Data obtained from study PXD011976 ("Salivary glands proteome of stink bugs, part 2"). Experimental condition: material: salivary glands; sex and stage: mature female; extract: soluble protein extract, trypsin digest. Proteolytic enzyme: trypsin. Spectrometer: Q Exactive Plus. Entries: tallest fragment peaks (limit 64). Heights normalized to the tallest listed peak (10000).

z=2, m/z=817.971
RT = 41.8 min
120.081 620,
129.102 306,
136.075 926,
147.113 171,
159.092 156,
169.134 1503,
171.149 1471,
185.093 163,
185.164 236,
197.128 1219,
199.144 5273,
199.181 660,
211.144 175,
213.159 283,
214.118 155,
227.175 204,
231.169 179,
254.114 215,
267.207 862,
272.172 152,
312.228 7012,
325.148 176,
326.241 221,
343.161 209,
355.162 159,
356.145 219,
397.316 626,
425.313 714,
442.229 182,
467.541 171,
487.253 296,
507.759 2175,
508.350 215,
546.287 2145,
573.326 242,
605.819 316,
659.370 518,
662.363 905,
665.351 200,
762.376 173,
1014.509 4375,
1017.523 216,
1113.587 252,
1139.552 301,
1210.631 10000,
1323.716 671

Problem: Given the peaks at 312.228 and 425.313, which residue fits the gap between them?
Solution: Delta = 113.085; match: leucine or isoleucine (L/I) (residue mass 113.084).

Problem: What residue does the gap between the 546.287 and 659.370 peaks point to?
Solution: The difference is 113.083, which corresponds to leucine or isoleucine (L/I), residue mass 113.084.

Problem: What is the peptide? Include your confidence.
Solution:
  VVIIPVPEELPSSQK, 0.99

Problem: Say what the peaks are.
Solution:
* 129.102 = y1-H2O
* 147.113 = y1
* 169.134 = PV-CO internal
* 171.149 = a2
* 185.093 = PS internal
* 185.164 = VI-CO internal
* 197.128 = PV internal
* 199.144 = b2
* 199.181 = II-CO internal
* 211.144 = IP internal
* 213.159 = VI internal
* 227.175 = II internal
* 312.228 = b3
* 326.241 = VII internal
* 356.145 = PEE internal
* 397.316 = a4
* 425.313 = b4
* 507.759 = y9²⁺
* 546.287 = y5
* 605.819 = y11²⁺
* 659.370 = y6
* 662.363 = y12²⁺
* 665.351 = PVPEEL internal
* 1014.509 = y9
* 1113.587 = y10
* 1210.631 = y11
* 1323.716 = y12

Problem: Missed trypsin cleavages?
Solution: Missed sites: 0.